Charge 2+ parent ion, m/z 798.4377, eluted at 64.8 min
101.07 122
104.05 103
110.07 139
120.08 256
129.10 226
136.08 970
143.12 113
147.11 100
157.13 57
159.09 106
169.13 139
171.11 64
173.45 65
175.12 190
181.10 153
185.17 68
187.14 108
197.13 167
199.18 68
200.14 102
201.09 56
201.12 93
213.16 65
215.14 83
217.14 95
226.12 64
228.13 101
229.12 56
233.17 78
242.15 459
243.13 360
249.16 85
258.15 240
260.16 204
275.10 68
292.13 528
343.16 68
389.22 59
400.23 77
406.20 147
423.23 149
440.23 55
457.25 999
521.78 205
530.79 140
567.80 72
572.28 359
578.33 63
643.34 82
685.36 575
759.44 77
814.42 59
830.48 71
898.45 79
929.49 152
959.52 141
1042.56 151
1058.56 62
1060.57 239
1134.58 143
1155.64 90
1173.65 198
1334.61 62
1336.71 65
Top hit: VPYKGTLAETIYQL
Conf.: secure, 99%
PTMs: none
Molecular formula: C75H118N16O22
Calculated mass: 1594.8607 Da
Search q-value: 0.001
Cleavage: one end was not made by the enzyme
Residues the ladder does not order: V1-P2, Y3-L7, Q13-L14
Labelled peaks: 260.16 -> y2+, 423.23 -> y3+, 197.13 -> b2+, 759.44 -> b7+, 830.48 -> b8+, 959.52 -> b9+, 1060.57 -> b10+, 530.79 -> b10++, 1173.65 -> b11+, 1336.71 -> b12+, 242.15 -> y2-H2O+, 243.13 -> y2-NH3+, 406.20 -> y3-NH3+, 1042.56 -> b10-H2O+, 521.78 -> b10-H2O++, 1155.64 -> b11-H2O+, 578.33 -> b11-H2O++, 169.13 -> a2+, 389.22 -> int PYK, 101.07 -> Q immonium, 136.08 -> Y immonium

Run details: Experimental condition: organism: mouse cecal microbiota; treatment: 100% U-13C glucose labelling; medium: deoxygenated M9 medium with 0.3 g/L sodium thioglycolate; setting: anaerobic incubation. The proteins underwent trypsin digestion. Spectra from Orbitrap Fusion Lumos, fragmentation method HCD.